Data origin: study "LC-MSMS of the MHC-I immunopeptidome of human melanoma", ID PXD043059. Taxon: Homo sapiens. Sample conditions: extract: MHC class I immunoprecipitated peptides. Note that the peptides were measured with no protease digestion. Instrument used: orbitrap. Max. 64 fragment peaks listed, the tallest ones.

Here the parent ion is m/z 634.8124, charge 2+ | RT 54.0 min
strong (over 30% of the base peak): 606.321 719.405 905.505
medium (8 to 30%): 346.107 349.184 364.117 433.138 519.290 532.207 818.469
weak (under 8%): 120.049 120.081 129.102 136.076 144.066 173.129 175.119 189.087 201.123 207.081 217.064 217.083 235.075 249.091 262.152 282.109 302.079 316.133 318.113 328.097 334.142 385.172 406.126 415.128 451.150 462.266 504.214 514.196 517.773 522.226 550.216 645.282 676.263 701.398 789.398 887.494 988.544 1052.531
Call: DTM[Oxidation]SVISGISSR
Estimated probability: 0.99
Molecular formula: C50H89N15O21S; Monoisotopic mass: 1267.6078 Da; Precursor error: +1.9 ppm; Protein: Cohesin subunit SA-2 (STAG2, Q8N3U4); Residues: 1055-1066; Precursor neutral mass: 1267.610 Da; Order not shown by the fragments: D1-T2
Labelled peaks: 719.41 y7, 606.32 y6, 905.51 y9, 818.47 y8, 433.14 b4-H2O, 519.29 y5, 532.21 b5-H2O, 364.12 b3, 346.11 b3-H2O, 349.18 y3, 451.15 b4, 175.12 y1, 235.08 M[Oxidation]S internal, 173.13 IS-CO internal, 316.13 M[Oxidation]SV-H2O internal, 334.14 M[Oxidation]SV internal, 189.09 a2, 217.08 b2, 217.06 M[Oxidation]S-H2O internal, 988.54 y10-CH4SO, 201.12 IS internal, 887.49 y9-H2O, 1052.53 y10, 522.23 a5, 550.22 b5, 517.77 y10-H2O^2+, 701.40 y7-H2O, 207.08 M[Oxidation]S-CO internal, 645.28 b6-H2O, 462.27 y4, 262.15 y2, 249.09 TM[Oxidation] internal